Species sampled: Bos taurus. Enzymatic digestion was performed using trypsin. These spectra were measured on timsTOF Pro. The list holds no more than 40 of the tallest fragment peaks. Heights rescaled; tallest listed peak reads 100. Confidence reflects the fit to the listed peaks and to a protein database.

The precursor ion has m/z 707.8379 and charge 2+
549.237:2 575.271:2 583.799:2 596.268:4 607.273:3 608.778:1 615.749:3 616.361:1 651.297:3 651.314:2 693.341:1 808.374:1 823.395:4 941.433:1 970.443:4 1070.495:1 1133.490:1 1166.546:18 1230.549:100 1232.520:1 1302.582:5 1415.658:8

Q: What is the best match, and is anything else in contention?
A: LAPYM(+15.99)NLSM(+15.99)SQK - 0.99

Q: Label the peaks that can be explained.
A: 1230.55: y10, 1166.55: y10-CH4SO, 596.27: y5, 823.40: y7, 970.44: y8, 651.30: y11++, 607.27: y10-NH3++, 1133.49: y9

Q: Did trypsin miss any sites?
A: Zero missed sites.